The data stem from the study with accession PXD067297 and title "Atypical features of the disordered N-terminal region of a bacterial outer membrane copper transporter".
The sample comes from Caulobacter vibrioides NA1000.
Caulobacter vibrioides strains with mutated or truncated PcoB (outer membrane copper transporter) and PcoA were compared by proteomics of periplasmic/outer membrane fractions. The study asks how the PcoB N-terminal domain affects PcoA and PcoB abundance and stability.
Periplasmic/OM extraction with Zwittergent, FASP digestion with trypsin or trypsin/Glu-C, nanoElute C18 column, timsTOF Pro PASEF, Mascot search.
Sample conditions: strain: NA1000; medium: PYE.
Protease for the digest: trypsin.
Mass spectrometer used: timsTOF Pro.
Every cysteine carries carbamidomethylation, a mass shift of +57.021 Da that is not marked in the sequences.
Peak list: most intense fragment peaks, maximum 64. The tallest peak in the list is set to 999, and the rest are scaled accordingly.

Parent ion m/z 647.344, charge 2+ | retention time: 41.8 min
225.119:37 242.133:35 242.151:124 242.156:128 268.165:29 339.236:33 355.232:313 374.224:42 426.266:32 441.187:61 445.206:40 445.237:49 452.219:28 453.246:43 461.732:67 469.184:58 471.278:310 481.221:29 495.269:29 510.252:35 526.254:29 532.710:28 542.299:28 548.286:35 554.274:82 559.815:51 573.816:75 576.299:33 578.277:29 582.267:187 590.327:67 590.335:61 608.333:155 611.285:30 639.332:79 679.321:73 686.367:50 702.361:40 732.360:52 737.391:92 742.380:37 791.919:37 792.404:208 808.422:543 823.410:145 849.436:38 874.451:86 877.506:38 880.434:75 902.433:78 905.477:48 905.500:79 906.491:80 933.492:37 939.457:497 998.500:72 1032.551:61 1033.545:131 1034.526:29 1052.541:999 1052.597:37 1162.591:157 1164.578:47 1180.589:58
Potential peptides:
1. LQIMAEHPLLE 99%
Elemental formula: C58H96N14O17S
Theoretical neutral mass: 1292.6799 Da
Intensity explained: 60%
Bonds covered: 10 of 10
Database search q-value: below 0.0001
Protein: Ribosome maturation factor RimP (rimP, B8GX01)
Species: Caulobacter vibrioides
Precursor neutral mass: 1292.673 Da
Peptide ends: one end was not made by the enzyme
Stretches of unproven order: none
Annotated peaks:
374.224	y3
471.278	y4
608.333	y5
737.391	y6
808.422	y7
939.457	y8
1052.541	y9
1180.589	y10
242.151	b2
355.232	b3
686.367	b6
823.410	b7
1033.545	b9
573.816	b10++
590.327	y5-H2O
1034.526	y9-H2O
1162.591	y10-H2O
452.219	b8-NH3++
469.184	MAEH internal